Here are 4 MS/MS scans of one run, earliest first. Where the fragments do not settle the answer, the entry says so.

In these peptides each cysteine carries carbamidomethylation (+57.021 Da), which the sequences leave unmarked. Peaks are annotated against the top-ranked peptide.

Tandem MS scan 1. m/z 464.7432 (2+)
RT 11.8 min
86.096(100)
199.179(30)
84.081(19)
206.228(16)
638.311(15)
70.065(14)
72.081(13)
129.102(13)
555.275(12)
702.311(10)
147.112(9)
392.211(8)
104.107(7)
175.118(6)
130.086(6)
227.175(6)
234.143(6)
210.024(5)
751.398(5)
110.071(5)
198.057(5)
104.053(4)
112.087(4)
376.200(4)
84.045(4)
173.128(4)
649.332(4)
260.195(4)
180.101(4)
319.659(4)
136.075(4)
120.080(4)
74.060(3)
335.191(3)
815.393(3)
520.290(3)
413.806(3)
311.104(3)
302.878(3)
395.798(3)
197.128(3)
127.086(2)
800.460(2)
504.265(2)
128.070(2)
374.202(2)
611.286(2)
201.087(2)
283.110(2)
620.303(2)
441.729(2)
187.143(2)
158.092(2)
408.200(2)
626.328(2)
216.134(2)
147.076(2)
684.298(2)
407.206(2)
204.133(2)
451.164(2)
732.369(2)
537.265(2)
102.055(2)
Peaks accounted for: 147.112 [y1], 335.191 [y3], 392.211 [y4], 702.311 [y6], 815.393 [y7], 408.200 [y7 2+], 227.175 [b2], 129.102 [y1-H2O], 130.086 [y1-NH3], 374.202 [y4-H2O], 684.298 [y6-H2O], 199.179 [a2], 283.110 [internal FM(+31.99)-CO], 311.104 [internal FM(+31.99)], 74.060 [imm T], 84.081 [imm K-NH3], 86.096 [imm L/I], 104.053 [imm M], 120.080 [imm F]
First choice: IIFM(+31.99)GSTK
Chance of being right: 70%
Alternatives: another sequence or form (prob. 30%)
Precursor neutral mass: 927.472 Da

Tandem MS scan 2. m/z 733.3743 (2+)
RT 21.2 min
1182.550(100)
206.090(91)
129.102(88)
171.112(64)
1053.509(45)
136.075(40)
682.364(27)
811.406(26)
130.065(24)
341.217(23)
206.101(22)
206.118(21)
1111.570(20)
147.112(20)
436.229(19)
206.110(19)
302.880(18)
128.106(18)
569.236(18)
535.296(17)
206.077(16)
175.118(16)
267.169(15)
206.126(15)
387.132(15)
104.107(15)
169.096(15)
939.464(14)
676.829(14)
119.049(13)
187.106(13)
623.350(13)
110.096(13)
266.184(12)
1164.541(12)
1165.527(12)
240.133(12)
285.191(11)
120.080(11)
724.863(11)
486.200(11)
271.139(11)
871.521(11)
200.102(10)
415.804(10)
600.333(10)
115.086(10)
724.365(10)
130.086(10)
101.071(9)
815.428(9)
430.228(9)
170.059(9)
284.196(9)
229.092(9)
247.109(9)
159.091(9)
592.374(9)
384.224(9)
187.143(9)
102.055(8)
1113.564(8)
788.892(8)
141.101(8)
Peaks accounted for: 175.118 [y1], 436.229 [y3], 535.296 [y4], 682.364 [y5], 811.406 [y6], 939.464 [y7], 1053.509 [y8], 1182.550 [y9], 284.196 [b2], 1164.541 [y9-H2O], 1165.527 [y9-NH3], 266.184 [b2-H2O], 267.169 [b2-NH3], 128.106 [a1], 724.365 [precursor-H2O 2+], 724.863 [precursor-NH3 2+], 101.071 [imm Q], 102.055 [imm E], 120.080 [imm F]
First choice: (+42.01)-LKENQEFVNFR
Chance of being right: 65%
Alternatives: LK(+42.01)ENQEFVNFR (prob. 25%); another sequence or form (prob. 10%)
Precursor neutral mass: 1464.734 Da

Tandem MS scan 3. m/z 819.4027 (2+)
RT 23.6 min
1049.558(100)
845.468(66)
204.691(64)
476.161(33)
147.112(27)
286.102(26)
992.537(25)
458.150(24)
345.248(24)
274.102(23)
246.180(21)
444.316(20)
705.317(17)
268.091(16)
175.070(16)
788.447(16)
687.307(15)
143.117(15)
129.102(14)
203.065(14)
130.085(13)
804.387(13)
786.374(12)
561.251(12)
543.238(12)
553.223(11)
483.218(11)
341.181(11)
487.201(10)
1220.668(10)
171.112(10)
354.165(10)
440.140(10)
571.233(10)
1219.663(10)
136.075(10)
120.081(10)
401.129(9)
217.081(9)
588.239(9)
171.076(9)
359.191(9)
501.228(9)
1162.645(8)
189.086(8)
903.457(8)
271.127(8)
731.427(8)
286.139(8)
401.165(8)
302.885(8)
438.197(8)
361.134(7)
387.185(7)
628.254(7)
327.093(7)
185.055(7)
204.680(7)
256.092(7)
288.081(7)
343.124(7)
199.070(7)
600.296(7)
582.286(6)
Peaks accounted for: 147.112 [y1], 246.180 [y2], 345.248 [y3], 444.316 [y4], 731.427 [y7], 788.447 [y8], 845.468 [y9], 992.537 [y10], 1219.663 [y12], 203.065 [b2], 129.102 [y1-H2O], 130.085 [y1-NH3], 185.055 [b2-H2O], 401.129 [b4-H2O], 175.070 [a2], 387.185 [internal GTEV], 120.081 [imm F], 1220.668 [y12 iso1]
First choice: (+27.99)-SSDTRAFGGGTEVVVK
Chance of being right: 90%
Precursor neutral mass: 1636.791 Da

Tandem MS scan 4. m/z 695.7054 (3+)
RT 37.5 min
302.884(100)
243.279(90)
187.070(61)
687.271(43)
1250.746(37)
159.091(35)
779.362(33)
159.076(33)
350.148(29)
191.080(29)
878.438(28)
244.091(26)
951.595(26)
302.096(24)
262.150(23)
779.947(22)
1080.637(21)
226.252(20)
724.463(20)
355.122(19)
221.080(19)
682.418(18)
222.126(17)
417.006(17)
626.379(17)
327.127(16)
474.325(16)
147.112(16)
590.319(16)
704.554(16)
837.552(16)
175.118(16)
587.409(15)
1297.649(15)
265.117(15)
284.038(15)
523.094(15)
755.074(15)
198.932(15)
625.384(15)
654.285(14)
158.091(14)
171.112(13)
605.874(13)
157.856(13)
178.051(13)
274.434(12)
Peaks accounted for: 147.112 [y1], 474.325 [y4], 587.409 [y5], 724.463 [y6], 837.552 [y7], 951.595 [y8], 1080.637 [y9], 1250.746 [y11], 682.418 [y12 2+], 187.070 [b2], 244.091 [b3], 355.122 [b4-H2O], 159.076 [a2], 302.096 [internal DGE], 159.091 [imm W]
First choice: ADGEYWLGLQ(+0.98)NLHLLTLK
Chance of being right: 95%
Precursor neutral mass: 2084.094 Da

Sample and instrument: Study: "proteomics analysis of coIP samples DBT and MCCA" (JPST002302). The origin of the sample is Mus musculus. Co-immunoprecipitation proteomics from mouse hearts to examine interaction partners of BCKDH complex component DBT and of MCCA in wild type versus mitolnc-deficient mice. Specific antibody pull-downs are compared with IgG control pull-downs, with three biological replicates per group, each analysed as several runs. Conditions of this sample: genotype: wild type; treatment: anti-DBT antibody pull-down. enzyme=trypsin. Note that the data were acquired on Q Exactive with HCD fragmentation.